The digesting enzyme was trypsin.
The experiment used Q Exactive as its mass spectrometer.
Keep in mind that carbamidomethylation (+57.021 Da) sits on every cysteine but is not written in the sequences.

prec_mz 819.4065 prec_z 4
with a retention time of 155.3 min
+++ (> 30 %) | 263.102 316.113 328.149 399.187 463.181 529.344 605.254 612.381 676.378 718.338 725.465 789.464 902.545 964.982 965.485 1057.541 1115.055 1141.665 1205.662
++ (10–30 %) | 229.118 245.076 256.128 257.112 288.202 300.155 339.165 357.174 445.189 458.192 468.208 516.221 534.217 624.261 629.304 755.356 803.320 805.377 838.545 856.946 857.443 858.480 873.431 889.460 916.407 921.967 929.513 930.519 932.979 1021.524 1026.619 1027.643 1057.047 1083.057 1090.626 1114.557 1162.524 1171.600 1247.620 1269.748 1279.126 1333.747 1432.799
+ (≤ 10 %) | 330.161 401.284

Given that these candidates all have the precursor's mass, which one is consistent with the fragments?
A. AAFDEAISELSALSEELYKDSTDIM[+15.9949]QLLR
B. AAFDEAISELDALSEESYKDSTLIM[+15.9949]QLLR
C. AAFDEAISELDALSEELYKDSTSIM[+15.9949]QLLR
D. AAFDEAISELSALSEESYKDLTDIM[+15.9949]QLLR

Answer: B
In terms of matched b and y ions, the counts are 11 for A, 20 for B, 16 for C and 11 for D.

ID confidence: firm
Matched peaks: y2 288.20, internal LDA 300.16, internal DEA 316.11, y3 401.28, internal SELD 445.19, internal AFDE 463.18, y4 529.34, b5 534.22, b6 605.25, y5-CH4SO 612.38, y5 676.38, b7 718.34, y6-CH4SO 725.47, y6 789.46, b8 805.38, y7-CH4SO 838.55, y14^2 856.95, y14^2 M+1 857.44, y7 902.55, b9-H2O 916.41, y16-CH4SO^2 932.98, y16^2 964.98, y16^2 M+1 965.49, y17^2 1021.52, y18^2 1057.05, y18^2 M+1 1057.54, y9 1090.63, y19^2 1114.56, y19^2 M+1 1115.06, b11 1162.52, y10 1205.66, y11-CH4SO 1269.75, y22^2 1279.13, y11 1333.75